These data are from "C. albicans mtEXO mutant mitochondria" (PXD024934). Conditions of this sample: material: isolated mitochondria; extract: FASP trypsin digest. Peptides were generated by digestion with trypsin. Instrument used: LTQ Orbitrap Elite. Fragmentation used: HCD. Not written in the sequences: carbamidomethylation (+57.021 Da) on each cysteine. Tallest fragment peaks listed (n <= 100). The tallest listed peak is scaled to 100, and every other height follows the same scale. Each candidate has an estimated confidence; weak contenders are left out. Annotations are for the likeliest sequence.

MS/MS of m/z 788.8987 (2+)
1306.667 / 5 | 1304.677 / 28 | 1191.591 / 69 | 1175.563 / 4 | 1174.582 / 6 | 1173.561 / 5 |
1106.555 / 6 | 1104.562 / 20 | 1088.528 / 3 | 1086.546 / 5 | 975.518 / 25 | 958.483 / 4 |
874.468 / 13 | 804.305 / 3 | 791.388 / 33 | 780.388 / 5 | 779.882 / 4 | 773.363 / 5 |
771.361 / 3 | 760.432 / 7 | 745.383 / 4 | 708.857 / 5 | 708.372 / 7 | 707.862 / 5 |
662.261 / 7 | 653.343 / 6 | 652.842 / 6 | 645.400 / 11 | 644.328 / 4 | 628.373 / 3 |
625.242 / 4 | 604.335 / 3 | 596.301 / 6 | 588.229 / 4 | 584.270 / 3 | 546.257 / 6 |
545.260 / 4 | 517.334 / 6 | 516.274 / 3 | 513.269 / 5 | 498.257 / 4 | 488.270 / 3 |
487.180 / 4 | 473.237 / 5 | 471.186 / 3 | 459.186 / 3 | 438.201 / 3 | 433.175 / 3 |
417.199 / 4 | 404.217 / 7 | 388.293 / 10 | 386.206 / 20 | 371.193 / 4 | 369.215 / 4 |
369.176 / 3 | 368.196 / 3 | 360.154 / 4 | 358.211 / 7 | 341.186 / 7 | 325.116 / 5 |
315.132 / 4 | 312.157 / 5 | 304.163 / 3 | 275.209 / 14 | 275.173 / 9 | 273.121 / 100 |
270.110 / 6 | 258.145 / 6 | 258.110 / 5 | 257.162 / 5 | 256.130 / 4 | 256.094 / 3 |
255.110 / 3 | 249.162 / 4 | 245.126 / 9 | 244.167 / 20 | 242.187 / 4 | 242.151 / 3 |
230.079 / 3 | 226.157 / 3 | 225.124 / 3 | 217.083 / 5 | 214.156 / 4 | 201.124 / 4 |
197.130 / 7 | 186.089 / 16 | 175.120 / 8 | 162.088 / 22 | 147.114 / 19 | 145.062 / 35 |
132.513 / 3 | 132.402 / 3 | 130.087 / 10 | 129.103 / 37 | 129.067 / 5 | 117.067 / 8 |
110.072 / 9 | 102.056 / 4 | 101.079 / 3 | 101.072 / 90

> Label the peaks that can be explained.
y1	147.114
y2	275.209
y3	388.293
y4	517.334
y5	645.400
y6	760.432
y7	874.468
y8	975.518
y9	1104.562
y10	1191.591
y10++	596.301
y11	1304.677
y11++	652.842
y13++	745.383
b2	145.062
b3	273.121
b4	386.206
b5	473.237
y1-H2O	129.103
y1-NH3	130.087
y5-NH3	628.373
y8-NH3	958.483
y9-H2O	1086.546
y11-NH3++	644.328
y12-H2O++	707.862
b3-H2O	255.110
b3-NH3	256.094
b4-H2O	368.196
b4-NH3	369.176
b6-H2O	584.270
a2	117.067
a3	245.126
a4	358.211
parent-NH3++	780.388
internal GQ	186.089
internal LS	201.124
internal QL-CO	214.156
internal SE	217.083
internal ND	230.079
internal QL	242.151
internal LK	242.187
internal QE	258.110
internal QEL	371.193
internal TNDQ	459.186
internal NDQE	487.180
immonium Q	101.072
immonium E	102.056
y11++ isotope	653.343

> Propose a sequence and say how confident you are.
SGQLSETNDQELKK 99%

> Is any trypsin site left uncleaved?
1 left uncut: after K13.

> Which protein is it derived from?
Protein phosphatase 2A structural subunit (TPD3, Q5ADN1), residues 593 to 606.

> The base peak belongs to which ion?
m/z 273.121 corresponds to b3, i.e. the first 3 residues (SGQ), charge 1+.